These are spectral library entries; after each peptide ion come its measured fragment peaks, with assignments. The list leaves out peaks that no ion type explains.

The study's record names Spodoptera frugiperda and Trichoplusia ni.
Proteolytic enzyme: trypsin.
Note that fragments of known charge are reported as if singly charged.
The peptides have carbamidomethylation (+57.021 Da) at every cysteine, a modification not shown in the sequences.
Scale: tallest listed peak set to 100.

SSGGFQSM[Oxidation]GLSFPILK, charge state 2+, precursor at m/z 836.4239
120.08 90 immonium F
129.10 17 y1-H2O
130.09 15 y1-NH3
147.08 7 a2
147.11 28 y1
157.06 6 b2-H2O
175.07 6 b2
202.08 5 internal-SGG
214.08 10 b3-H2O
242.19 8 y2-H2O
260.20 50 y2
271.10 10 b4-H2O
289.11 18 b4
324.23 16 internal-PIL
390.17 7 internal-GGFQ
408.19 18 a5
418.17 7 b5-H2O
436.18 10 b5
470.33 100 y4
546.23 3 b6-H2O
564.24 3 b6
617.40 16 y5
704.43 22 y6
817.52 4 y7
874.54 22 y8
957.58 9 y9-CH4SO
1021.58 6 y9
1044.61 26 y10-CH4SO
1108.61 16 y10
1172.67 5 y11-CH4SO
1218.66 6 y11-H2O
1219.64 4 y11-NH3
1236.67 4 y11
Estimated confidence: 99%

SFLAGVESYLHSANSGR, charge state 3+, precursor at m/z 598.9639
110.07 32 immonium H
120.08 88 immonium F
129.07 3 internal-AG
129.10 23 internal-GV-CO
136.08 14 immonium Y
157.10 10 internal-GV
157.13 10 internal-LA-CO
158.09 5 y1-NH3
175.12 27 y1
185.13 7 internal-LA
199.07 5 internal-ES-H2O
201.12 12 internal-VE-CO
207.11 100 a2
217.08 4 internal-ES
228.13 9 internal-AGV
229.12 6 internal-VE
235.11 50 b2
242.15 12 internal-LAG
286.14 5 internal-GVE
348.19 13 b3
433.21 5 y4
504.25 8 y5
591.28 45 y6
710.33 6 y7-H2O
728.34 59 y7
841.43 25 y8
1004.49 10 y9
1073.51 4 y10-H2O
1091.52 17 y10
1202.55 7 y11-H2O
1220.56 22 y11
1376.66 12 y13
1447.69 11 y14
Estimated confidence: 99%

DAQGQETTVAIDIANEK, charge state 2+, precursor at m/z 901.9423
129.10 45 y1-H2O
130.09 25 y1-NH3
147.11 57 y1
159.08 58 a2
169.06 21 b2-H2O
187.07 70 b2
258.14 25 y2-H2O
276.15 31 y2
297.12 79 b3-H2O
300.15 20 internal-AID
314.14 18 internal-QGQ
315.13 77 b3
372.15 29 b4
373.18 11 y3-NH3
390.20 62 y3
444.21 15 y4-NH3
461.24 88 y4
574.32 62 y5
629.25 16 b6
689.35 71 y6
802.43 39 y7
873.47 100 y8
972.54 34 y9
1073.59 35 y10
1174.63 47 y11
1303.68 31 y12
1488.75 14 y14
Estimated confidence: 99%

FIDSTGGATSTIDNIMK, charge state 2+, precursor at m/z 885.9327
120.08 84 immonium F
129.10 6 y1-H2O
130.09 4 y1-NH3
147.11 10 y1
159.08 2 internal-TG
161.09 1 internal-ST-CO
171.08 4 internal-ST-H2O
175.07 2 internal-DS-CO
185.06 1 internal-DS-H2O
189.09 2 internal-ST
198.09 1 internal-TGG-H2O
200.14 2 internal-NI-CO
201.12 1 internal-ID-CO
203.07 7 internal-DS
215.14 2 internal-TI
216.10 3 internal-TGG
228.13 4 internal-NI
229.12 6 internal-ID
230.08 4 internal-DN
233.16 100 a2
261.16 29 b2
278.15 17 y2
287.13 5 internal-TGGA
298.14 4 internal-IDS-H2O
316.15 2 internal-IDS
343.16 9 internal-IDN
376.19 22 b3
391.24 5 y3
417.20 3 internal-IDST
445.21 4 b4-H2O
463.22 2 b4
488.25 2 y4-NH3
505.28 19 y4
603.28 3 b6-H2O
620.31 16 y5
733.39 7 y6
834.44 7 y7
903.46 1 y8-H2O
921.47 12 y8
1005.48 1 y9-NH3
1022.52 14 y9
1093.56 5 y10
1150.57 8 y11
1189.58 3 y12-H2O
1207.60 18 y12
1290.63 3 y13-H2O
1308.64 6 y13
1395.68 5 y14
1492.69 2 y15-H2O
1510.70 8 y15
Estimated confidence: 99%